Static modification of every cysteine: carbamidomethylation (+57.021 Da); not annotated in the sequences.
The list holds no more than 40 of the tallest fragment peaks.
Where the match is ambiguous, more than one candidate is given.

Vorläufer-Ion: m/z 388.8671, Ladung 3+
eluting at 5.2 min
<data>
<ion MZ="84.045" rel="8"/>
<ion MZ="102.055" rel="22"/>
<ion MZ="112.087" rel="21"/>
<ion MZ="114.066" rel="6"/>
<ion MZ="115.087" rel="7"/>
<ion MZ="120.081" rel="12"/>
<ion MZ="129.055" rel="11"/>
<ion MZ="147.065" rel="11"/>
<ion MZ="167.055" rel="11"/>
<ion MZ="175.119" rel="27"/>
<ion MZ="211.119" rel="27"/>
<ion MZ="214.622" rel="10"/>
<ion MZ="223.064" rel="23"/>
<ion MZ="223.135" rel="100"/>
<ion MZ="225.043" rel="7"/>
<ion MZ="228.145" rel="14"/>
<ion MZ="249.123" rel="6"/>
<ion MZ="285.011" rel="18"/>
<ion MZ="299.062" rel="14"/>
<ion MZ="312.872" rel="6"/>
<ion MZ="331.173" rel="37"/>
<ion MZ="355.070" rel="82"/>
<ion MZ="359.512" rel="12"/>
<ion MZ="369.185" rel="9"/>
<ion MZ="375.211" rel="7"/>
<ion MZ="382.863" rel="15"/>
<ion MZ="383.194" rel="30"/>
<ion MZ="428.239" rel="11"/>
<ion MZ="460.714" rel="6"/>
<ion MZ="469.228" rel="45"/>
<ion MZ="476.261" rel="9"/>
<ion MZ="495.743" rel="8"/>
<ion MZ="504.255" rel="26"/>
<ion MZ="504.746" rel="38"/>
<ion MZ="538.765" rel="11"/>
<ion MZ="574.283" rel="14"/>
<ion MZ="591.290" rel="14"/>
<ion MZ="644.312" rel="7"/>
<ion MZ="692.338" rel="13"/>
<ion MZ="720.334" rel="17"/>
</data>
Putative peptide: ARFESENRR
How sure: firm, 99%
Modifications: none
Cleavages seen: 6 of 8
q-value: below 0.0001
Species: Frankia alni
Observed mass: 1163.579 Da
Residues whose order the peaks leave open: A1-R2, N7-R8
What each peak is: 223.14 [y3^2], 469.23 [y7^2], 331.17 [y5^2], 383.19 [parent-NH3^3], 175.12 [y1], 211.12 [b2-NH3], 504.26 [b4], 102.06 [Imm-E], 112.09 [Imm-R-NH3], 720.33 [b6], 382.86 [parent-H2O^3], 591.29 [b5], 228.15 [b2], 692.34 [a6], 120.08 [Imm-F], 428.24 [y3-NH3], 538.77 [y8-NH3^2], 214.62 [y3-NH3^2], 476.26 [a4], 84.05 [Imm-E-H2O], 495.74 [b8^2], 644.31 [y5-NH3], 375.21 [b3], 460.71 [y7-NH3^2]

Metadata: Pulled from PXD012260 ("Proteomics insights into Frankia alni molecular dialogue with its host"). The sample derives from Frankia alni ACN14a. Experimental condition: strain: ACN14a. The proteins underwent trypsin digestion. Instrument | Q Exactive.